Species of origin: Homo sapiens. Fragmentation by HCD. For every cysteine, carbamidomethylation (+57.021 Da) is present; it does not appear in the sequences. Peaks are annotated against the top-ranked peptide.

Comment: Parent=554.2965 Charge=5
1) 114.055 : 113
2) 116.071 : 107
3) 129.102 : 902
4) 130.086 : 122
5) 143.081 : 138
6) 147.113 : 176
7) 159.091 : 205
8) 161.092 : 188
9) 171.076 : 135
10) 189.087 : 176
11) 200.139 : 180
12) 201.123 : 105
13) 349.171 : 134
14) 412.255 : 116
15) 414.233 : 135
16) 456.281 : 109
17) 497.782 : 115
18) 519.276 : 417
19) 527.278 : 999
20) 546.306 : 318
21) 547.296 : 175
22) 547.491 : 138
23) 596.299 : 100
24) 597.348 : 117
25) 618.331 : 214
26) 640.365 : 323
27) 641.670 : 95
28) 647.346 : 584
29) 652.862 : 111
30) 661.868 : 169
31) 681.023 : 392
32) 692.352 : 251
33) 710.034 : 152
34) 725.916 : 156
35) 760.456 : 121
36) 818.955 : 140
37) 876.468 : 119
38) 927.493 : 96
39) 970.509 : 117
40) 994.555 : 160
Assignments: 114.055 = b1, 129.102 = y1-H2O, 130.086 = y1-NH3, 147.113 = y1, 159.091 = immonium W, 161.092 = int(ST-CO), 171.076 = int(ST-H2O), 189.087 = int(ST), 200.139 = int(AK), 201.123 = int(LS), 349.171 = y3, 412.255 = b4, 414.233 = int(AKVD), 456.281 = int(KVDL), 497.782 = y9++, 519.276 = y5, 527.278 = b5, 546.306 = y14+++, 597.348 = y11++, 618.331 = y16+++, 640.365 = b6, 647.346 = y17+++, 652.862 = y12-H2O++, 661.868 = y12++, 681.023 = y18+++, 710.034 = y19+++, 725.916 = y13++, 760.456 = y7, 818.955 = y14++, 876.468 = y15++, 970.509 = y17++, 994.555 = y9
Peptide call: (ac)-AAKVDLSTSTDWKEAKSFLKGLSDK 0.99
PTMs: acetylation on the N-terminus | Elemental formula: C123H199N31O41 | Precursor error: +0.8 ppm | Share of listed intensity explained: 87% | Cleavages seen: 17 of 24 | Source protein: ADP-ribose glycohydrolase MACROD1 (MACROD1, Q9BQ69) | Protein positions: 84-108 | Species: Homo sapiens | Residues the ladder does not order: A2-V4, A15-K16, S17-F18, L19-K20, G21-L22, S23-D24